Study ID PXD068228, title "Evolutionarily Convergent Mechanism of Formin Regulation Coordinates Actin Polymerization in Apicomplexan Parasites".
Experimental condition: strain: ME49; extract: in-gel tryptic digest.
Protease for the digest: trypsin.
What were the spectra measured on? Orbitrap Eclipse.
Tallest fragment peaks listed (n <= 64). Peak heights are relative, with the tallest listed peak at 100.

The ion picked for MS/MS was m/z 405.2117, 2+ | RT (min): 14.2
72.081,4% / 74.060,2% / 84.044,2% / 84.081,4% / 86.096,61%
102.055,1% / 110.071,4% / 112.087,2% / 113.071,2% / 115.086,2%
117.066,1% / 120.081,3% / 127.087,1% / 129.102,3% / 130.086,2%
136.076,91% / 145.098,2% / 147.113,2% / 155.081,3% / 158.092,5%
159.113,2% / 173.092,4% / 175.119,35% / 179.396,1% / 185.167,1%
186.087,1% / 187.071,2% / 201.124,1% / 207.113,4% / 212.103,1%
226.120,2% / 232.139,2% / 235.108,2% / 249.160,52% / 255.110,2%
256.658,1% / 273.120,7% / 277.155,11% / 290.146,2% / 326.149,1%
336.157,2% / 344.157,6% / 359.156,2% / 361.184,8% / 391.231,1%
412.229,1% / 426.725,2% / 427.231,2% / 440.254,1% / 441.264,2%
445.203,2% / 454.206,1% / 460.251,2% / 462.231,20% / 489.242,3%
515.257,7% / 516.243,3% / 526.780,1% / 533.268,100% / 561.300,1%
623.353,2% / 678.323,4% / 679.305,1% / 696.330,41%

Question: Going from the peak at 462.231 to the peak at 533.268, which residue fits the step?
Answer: The spacing comes out at 71.037. That corresponds to alanine (A), residue mass 71.037.

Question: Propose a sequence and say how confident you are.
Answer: LYATADR
Match probability: 99%

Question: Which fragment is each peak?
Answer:
74.060,Imm-T
86.096,Imm-L/I
112.087,Imm-R-NH3
136.076,Imm-Y
145.098,AT-CO internal
155.081,AT-H2O internal
158.092,y1-NH3
173.092,AT internal
175.119,y1
187.071,AD internal
207.113,YA-CO internal
235.108,YA internal
249.160,a2
273.120,y2-NH3
277.155,b2
290.146,y2
336.157,YAT internal
344.157,y3-NH3
359.156,ATAD internal
361.184,y3
445.203,y4-NH3
462.231,y4
515.257,y5-H2O
516.243,y5-NH3
533.268,y5
678.323,y6-H2O
679.305,y6-NH3
696.330,y6

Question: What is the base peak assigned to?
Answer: What appears at m/z 533.268 is y5, namely the last 5 residues (ATADR), charge 1+.

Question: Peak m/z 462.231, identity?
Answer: m/z 462.231 is due to y4, that is, the last 4 residues (TADR), charge 1+.

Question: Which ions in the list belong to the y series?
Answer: y1, y2, y3, y4, y5 and y6.